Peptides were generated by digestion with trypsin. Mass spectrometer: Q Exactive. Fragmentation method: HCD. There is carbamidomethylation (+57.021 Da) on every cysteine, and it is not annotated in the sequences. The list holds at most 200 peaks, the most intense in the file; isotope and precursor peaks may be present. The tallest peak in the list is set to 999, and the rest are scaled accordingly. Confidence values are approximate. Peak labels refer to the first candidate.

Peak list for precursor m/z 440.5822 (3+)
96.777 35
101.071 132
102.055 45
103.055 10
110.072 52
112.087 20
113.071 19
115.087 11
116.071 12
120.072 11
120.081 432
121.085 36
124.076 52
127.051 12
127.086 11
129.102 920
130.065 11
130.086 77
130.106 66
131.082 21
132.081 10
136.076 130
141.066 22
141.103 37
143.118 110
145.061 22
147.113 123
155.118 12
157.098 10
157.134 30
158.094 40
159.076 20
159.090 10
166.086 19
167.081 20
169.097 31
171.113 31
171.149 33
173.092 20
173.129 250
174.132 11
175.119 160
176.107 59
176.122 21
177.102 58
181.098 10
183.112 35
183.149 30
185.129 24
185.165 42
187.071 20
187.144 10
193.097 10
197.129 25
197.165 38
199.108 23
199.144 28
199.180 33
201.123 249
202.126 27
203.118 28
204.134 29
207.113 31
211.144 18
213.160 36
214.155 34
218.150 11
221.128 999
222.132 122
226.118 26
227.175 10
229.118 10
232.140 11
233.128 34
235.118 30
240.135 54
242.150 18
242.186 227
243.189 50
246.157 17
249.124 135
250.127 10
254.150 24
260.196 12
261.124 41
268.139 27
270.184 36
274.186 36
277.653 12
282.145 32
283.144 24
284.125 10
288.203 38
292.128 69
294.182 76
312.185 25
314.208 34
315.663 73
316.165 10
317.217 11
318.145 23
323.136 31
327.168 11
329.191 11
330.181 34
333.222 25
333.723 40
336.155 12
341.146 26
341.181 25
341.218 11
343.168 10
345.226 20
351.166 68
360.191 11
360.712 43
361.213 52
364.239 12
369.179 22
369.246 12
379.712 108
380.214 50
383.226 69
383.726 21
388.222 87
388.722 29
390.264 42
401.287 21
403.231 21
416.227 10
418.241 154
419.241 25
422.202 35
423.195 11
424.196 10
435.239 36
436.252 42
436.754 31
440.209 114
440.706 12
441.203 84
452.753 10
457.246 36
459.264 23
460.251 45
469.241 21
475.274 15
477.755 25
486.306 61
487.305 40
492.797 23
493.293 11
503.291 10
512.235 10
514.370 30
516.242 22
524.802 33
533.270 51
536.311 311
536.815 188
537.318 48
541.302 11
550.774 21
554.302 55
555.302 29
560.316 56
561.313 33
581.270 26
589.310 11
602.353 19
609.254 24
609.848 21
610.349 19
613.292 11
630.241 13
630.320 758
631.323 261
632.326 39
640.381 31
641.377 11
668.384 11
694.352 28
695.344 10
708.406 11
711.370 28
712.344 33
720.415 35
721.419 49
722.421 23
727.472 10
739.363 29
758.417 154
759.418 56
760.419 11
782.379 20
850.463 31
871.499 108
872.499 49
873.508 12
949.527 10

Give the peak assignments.
221.128,a2
630.320,y6
120.081,F immonium
536.311,y10++
631.323,y6 iso1
173.129,internal-SI-CO
201.123,internal-SI
242.186,internal-IK
536.815,y10++ iso1
175.119,y1
758.417,y7
418.241,y4
249.124,b2
222.132,a2 iso1
871.499,y8
379.712,y7++
315.663,y6++
759.418,y7 iso1
533.270,y5
380.214,y7++ iso1
243.189,internal-IK iso1
872.499,y8 iso1
537.318,y10++ iso2
436.252,y8++
158.094,y1-NH3
632.326,y6 iso2
121.085,F immonium iso1
183.112,internal-SI-H2O
314.208,internal-SII
330.181,y3-NH3
199.180,internal-II-CO
436.754,y8++ iso1
202.126,internal-SI iso1
419.241,y4 iso1
341.181,internal-KPD
492.797,y9++
318.145,b3-H2O
516.242,y5-NH3
609.848,y11++
176.122,y1 iso1
159.076,internal-DA-CO
187.071,internal-DA
112.087,R-NH3 immonium
173.092,internal-AT
610.349,y11++ iso1
246.157,y2
336.155,b3
873.508,y8 iso2
329.191,y3-H2O
174.132,internal-SI-CO iso1
613.292,y6-NH3
760.419,y7 iso2
227.175,internal-II
284.125,internal-PDA
250.127,b2 iso1
316.165,y6++ iso1

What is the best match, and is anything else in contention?
TFSIIKPDATAR
Confidence in the match: 99%
Runners-up: none

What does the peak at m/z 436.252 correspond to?
The signal at m/z 436.252 is annotated y8++: the last 8 residues (IKPDATAR), charge 2+.